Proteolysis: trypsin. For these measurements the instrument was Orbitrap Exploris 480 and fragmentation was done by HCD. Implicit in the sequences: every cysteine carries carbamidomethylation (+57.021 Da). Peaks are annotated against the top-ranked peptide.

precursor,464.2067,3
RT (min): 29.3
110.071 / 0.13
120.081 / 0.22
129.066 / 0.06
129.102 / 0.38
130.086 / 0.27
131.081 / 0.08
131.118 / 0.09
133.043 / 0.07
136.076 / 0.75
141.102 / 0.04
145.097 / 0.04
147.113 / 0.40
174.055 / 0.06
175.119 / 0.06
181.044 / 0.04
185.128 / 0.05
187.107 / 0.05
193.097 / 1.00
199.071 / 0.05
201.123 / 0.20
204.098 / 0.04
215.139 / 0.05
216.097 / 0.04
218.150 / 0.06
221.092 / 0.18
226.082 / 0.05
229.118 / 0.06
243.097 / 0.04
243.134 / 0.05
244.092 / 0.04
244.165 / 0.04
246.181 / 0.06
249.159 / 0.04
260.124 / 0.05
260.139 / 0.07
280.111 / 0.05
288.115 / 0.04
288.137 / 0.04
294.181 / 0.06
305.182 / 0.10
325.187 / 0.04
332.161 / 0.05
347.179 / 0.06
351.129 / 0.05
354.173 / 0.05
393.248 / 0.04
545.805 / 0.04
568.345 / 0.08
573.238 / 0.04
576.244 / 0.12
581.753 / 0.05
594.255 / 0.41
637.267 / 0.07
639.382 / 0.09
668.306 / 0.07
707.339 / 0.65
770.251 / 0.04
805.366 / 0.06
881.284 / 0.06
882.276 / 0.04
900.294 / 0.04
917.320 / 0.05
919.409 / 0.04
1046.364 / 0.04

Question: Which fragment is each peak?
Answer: 147.113 = y1; 246.181 = y2; 393.248 = y3; 668.306 = y5; 805.366 = y6; 919.409 = y7; 581.753 = y9^2; 229.118 = b2; 129.102 = y1-H2O; 130.086 = y1-NH3; 573.238 = y9-NH3^2; 637.267 = y10-H2O^2; 201.123 = a2; 110.071 = H immonium; 120.081 = F immonium; 133.043 = C(cam) immonium

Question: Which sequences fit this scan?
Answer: VENENHCDFVK (99%)